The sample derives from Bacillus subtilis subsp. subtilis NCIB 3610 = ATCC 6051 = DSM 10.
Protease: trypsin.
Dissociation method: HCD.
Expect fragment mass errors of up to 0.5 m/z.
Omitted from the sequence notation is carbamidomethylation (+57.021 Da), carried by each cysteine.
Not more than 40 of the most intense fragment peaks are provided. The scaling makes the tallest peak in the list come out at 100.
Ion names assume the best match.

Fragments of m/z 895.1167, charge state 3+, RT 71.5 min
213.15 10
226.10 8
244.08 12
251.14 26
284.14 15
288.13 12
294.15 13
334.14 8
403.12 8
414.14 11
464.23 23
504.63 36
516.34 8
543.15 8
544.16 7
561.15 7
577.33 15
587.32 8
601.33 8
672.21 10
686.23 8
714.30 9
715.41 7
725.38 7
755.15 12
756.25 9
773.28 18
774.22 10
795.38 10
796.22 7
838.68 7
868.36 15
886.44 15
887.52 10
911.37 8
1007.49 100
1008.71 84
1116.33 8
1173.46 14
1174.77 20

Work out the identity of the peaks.
294.15 y2+
464.23 y4+
577.33 y5+
795.38 y7+
1007.49 y9+
504.63 y9++
251.14 b2+
414.14 b3+
543.15 b4+
672.21 b5+
773.28 b6+
886.44 b7+
1116.33 b9+
1173.46 b10+
587.32 b10++
725.38 b12++
838.68 b14++
868.36 b7-H2O+
774.22 b6+ 13C

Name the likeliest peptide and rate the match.
1. LHYEETITEGFENIPDAFLGLFK (almost certain, 99%)

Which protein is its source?
Putative NADP-dependent oxidoreductase YfmJ (yfmJ, O34812), residues 302 to 324.

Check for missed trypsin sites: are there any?
No missed cleavages.

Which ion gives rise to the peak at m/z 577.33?
Ion: y5+. m/z: 577.33. Corresponds to the last 5 residues (LGLFK), charge 1+.